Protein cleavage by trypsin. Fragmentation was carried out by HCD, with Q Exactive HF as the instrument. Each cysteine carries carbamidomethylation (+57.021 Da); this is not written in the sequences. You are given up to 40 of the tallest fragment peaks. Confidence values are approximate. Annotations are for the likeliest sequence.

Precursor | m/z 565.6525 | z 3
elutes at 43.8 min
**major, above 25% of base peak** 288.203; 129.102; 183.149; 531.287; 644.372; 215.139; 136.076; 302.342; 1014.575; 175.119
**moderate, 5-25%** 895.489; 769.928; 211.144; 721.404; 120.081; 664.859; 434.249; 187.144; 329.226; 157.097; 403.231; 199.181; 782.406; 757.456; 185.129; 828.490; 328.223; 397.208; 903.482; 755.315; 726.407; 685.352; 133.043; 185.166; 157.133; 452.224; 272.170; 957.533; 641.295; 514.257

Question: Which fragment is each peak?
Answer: 175.12 (y1 +R), 288.20 (y2 +L), 403.23 (y3 +D), 531.29 (y4 +Q), 644.37 (y5 +L), 757.46 (y6 +L), 828.49 (y7 +A), 957.53 (y8 +E), 664.86 (y12^2), 721.40 (y13^2 +L), 769.93 (y14^2 +P), 157.10 (b2 +GV), 514.26 (y4-NH3), 129.10 (a2), 157.13 (internal AL-CO), 183.15 (internal PL-CO), 185.13 (internal AL), 211.14 (internal PL), 397.21 (internal PLGE)

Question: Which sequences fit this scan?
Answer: GVPLGEKGEALLQDLR - firm

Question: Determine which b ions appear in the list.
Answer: b2.

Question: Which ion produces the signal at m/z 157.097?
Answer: Ion b2 is the peak at m/z 157.097: the first 2 residues (GV), charge 1+.